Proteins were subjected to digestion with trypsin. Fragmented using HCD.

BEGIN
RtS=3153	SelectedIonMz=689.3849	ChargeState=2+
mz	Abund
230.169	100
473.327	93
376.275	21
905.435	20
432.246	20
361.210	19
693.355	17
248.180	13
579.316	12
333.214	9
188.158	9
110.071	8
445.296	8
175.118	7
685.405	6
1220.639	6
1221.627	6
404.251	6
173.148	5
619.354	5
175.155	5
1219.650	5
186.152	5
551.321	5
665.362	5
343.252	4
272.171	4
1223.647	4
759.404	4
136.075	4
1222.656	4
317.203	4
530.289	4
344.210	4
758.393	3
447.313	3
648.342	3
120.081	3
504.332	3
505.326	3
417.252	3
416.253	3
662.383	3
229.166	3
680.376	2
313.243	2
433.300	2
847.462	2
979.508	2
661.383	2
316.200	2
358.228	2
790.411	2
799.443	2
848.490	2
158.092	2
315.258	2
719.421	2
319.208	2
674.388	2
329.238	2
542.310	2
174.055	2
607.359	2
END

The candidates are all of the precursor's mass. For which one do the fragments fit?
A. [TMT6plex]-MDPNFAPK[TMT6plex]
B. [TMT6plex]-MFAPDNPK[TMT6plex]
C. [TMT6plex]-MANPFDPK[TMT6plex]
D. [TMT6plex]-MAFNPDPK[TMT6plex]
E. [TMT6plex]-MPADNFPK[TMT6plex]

Answer: D, [TMT6plex]-MAFNPDPK[TMT6plex]. A count of matched b and y ions gives 4 for A, 6 for B, 6 for C, 10 for D and 4 for E.

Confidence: almost certain, 99%
Ion assignments:
120.081	F immonium
230.169	whole tag
333.214	a1
361.210	b1
376.275	y1
404.251	a2
432.246	b2
473.327	y2
551.321	a3
579.316	b3
665.362	a4
680.376	precursor-18^2+
685.405	y4
693.355	b4
790.411	b5
799.443	y5
905.435	b6